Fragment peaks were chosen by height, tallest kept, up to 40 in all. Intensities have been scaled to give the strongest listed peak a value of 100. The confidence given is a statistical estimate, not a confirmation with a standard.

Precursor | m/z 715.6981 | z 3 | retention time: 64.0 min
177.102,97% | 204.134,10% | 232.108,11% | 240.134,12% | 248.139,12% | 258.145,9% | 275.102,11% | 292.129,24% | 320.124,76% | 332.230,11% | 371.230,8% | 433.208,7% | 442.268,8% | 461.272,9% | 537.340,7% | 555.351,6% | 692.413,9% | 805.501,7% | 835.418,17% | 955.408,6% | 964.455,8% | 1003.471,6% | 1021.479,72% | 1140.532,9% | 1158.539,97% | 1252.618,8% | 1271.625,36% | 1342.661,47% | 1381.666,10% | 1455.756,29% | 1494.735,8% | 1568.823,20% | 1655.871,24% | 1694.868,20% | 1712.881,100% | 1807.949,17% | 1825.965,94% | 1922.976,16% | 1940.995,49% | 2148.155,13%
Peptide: FD[Carbamidomethyl]LGSLLALHGEGSTEEKGK (prob. 70%) / [Carbamidomethyl]-FDLGSLLALHGEGSTEEKGK (prob. 20%)
The peaks do not settle the modification site.
Protein: Small ribosomal subunit protein eS1 (RPS1, P40910) | Protein's organism: Candida albicans | Neutral mass: 2144.072 Da
Interpreted peaks (first sequence): y2 = 204.134, int EK-H2O = 240.134, int EK = 258.145, a2 = 292.129, b2 = 320.124, y3 = 332.230, int LGSL = 371.230, b3 = 433.208, y4 = 461.272, y8 = 835.418, y9 = 964.455, y10-H2O = 1003.471, y10 = 1021.479, y11-H2O = 1140.532, y11 = 1158.539, y12 = 1271.625, y13 = 1342.661, y14 = 1455.756, y15 = 1568.823, y16 = 1655.871, y17-H2O = 1694.868, y17 = 1712.881, y18-H2O = 1807.949, y18 = 1825.965

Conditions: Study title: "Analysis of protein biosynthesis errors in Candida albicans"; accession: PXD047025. The sample is from Candida albicans. Experimental condition: strain: T0; genotype: wild type; material: cells; medium: YPD; time: exponential phase (OD 1.0-1.5). Proteins were proteolysed with trypsin. Analysis was carried out on Q Exactive.